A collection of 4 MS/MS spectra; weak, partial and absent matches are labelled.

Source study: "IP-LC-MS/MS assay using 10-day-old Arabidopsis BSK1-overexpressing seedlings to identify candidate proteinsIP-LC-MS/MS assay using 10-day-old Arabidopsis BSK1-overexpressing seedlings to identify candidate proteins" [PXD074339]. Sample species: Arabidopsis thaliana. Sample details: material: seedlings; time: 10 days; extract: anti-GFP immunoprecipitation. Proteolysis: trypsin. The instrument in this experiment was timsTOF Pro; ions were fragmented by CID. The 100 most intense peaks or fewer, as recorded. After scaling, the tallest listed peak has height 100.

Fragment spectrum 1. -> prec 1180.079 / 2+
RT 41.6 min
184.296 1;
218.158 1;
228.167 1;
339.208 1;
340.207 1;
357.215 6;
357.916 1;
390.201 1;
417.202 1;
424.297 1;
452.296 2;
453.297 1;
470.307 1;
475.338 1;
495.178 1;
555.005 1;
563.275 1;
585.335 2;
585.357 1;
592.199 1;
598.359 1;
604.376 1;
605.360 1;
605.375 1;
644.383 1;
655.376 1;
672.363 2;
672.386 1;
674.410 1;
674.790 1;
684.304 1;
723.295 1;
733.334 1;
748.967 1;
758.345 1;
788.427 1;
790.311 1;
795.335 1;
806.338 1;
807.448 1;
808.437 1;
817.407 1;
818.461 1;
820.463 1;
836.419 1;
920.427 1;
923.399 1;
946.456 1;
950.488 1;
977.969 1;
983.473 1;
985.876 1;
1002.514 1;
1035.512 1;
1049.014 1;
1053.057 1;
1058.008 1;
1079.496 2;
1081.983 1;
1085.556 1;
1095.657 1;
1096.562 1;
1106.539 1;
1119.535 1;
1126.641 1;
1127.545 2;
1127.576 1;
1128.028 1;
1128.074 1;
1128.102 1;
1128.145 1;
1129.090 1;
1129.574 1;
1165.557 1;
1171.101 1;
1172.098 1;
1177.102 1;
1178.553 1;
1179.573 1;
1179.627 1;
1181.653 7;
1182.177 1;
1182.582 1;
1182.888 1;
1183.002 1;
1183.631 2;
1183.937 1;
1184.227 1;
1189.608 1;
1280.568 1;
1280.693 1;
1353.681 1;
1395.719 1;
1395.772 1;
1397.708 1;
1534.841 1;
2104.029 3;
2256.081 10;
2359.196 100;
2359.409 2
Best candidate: [Carbamidomethyl]-VVTIDSYEDVPTYSEESLKK
Est. probability: 0.40
Observed mass: 2358.143 Da
Fragment ions:
- 339.208: b3-18
- 357.215: b3
- 452.296: b4-18
- 453.297: b4-18 isotope
- 470.307: b4
- 475.338: y4
- 585.335: b5
- 604.376: y5
- 605.375: y5 isotope
- 672.363: b6
- 817.407: b7-18
- 820.463: y7
- 946.456: b8-18
- 1079.496: b9
- 1171.101: precursor-18^2
- 1280.693: y11
- 1395.719: y12
- 2104.029: y18
- 2359.196: precursor

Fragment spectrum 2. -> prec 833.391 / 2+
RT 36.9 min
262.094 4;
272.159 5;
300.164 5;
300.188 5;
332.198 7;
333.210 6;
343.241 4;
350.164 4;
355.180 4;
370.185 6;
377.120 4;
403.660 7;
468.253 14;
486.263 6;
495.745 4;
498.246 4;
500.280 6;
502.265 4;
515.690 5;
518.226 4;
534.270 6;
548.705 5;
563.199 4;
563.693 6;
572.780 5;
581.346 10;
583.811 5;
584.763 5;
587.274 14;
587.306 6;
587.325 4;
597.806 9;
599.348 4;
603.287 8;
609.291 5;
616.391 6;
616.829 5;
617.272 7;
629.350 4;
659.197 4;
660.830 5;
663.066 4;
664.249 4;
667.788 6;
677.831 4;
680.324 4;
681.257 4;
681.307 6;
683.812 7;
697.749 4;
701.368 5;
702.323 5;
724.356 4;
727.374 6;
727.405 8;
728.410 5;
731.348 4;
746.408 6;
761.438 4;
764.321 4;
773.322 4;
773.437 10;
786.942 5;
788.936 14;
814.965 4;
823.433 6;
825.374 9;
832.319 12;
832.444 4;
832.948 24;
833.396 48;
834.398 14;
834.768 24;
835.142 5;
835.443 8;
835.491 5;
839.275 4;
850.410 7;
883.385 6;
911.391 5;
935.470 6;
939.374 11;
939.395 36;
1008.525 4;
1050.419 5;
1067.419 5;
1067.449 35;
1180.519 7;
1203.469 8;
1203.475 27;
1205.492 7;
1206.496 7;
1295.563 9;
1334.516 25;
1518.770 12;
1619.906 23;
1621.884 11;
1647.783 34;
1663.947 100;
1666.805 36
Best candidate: VSLADLQGDEDNAYR
Est. probability: 0.85
PTMs: none
Elemental formula: C69H108N20O28
Monoisotopic mass: 1664.7642 Da
Share of listed intensity explained: 19%
Backbone bonds with an ion: 5 of 14
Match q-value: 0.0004
Species: Arabidopsis thaliana
Observed mass: 1664.767 Da
Termini: one end was not made by the enzyme
Fragment ions:
- 300.188: b3
- 468.253: b5-18
- 486.263: b5
- 581.346: b6-18
- 599.348: b6
- 683.812: y12^2
- 727.405: b7
- 728.410: b7 isotope
- 731.348: y13-18^2
- 833.396: precursor^2
- 939.374: y8
- 1050.419: y9-17
- 1067.449: y9
- 1180.519: y10
- 1295.563: y11

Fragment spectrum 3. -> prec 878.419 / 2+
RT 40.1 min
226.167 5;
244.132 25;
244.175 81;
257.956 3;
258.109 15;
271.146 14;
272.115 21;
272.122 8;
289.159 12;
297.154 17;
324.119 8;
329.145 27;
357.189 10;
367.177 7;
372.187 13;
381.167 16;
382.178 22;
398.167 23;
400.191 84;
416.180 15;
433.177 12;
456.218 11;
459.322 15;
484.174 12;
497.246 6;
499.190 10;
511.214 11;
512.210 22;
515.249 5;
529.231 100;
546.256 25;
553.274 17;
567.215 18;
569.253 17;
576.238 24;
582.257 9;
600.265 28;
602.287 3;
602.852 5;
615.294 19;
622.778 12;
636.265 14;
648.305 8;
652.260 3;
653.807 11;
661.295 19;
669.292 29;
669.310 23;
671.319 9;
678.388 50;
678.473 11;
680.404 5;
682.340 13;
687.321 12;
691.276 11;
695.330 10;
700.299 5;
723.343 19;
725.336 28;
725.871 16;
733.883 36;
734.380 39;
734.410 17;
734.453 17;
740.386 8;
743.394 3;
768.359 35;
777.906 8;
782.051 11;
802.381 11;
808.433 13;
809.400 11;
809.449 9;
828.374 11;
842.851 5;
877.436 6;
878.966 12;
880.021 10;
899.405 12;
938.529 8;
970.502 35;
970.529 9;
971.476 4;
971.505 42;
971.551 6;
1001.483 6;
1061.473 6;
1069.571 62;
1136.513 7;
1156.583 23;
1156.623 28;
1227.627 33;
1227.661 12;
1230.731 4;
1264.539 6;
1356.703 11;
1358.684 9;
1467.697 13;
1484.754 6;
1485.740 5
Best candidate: D[Carbamidomethyl]VQEASVYEGYTLPK
Est. probability: 0.20
Not ruled out: [Carbamidomethyl]-DVQEASVYEGYTLPK (0.15)
Observed mass: 1754.823 Da
Fragment ions (first sequence):
- 244.132: a2
- 272.122: b2
- 372.187: a3
- 382.178: b3-18
- 400.191: b3
- 416.180: QEAS internal
- 511.214: b4-18
- 512.210: b4-17
- 529.231: b4
- 582.257: b5-18
- 600.265: b5
- 669.292: b6-18
- 678.388: y6
- 733.883: y13-18^2
- 734.380: y13-18^2 isotope
- 768.359: b7-18
- 970.502: y8
- 971.505: y8 isotope
- 1061.473: b9-17
- 1069.571: y9
- 1156.583: y10
- 1227.627: y11
- 1356.703: y12
- 1467.697: y13-17
- 1484.754: y13

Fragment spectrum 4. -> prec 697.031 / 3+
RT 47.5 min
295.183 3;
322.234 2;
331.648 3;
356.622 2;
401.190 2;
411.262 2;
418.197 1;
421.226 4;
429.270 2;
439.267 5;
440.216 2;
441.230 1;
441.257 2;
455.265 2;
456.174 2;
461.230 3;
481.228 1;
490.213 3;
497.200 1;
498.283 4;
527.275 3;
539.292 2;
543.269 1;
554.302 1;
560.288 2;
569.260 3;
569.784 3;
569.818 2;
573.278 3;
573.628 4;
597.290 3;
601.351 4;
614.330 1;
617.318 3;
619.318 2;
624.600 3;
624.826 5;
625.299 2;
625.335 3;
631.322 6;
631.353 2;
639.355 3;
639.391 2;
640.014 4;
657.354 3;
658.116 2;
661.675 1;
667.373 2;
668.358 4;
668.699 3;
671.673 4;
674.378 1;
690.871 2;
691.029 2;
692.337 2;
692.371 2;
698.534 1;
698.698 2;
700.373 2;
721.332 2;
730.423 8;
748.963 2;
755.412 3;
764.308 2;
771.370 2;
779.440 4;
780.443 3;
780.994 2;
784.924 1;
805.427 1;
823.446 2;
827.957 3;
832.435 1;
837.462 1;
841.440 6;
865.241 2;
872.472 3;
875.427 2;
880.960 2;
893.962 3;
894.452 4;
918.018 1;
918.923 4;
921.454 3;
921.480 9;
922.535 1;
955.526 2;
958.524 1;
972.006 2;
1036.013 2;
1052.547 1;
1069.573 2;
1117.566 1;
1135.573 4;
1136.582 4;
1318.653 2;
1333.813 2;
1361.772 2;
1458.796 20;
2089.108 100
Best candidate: SSKDNVPLIDVTQH[Carbamidomethyl]GFFK
Est. probability: 0.65
Observed mass: 2088.071 Da
Fragment ions:
- 418.197: b4
- 421.226: b8^2
- 441.257: y3
- 461.230: y7^2
- 498.283: y4
- 624.826: y10^2
- 631.322: b6
- 690.871: b13-17^2
- 691.029: precursor-18^3
- 692.371: y5
- 779.440: y13^2
- 823.446: b8-18
- 841.440: b8
- 893.962: y15^2
- 921.454: y7
- 972.006: b17^2
- 1052.547: b10-17
- 1069.573: b10
- 1117.566: y9-18
- 1135.573: y9
- 1136.582: y9 isotope
- 1458.796: y12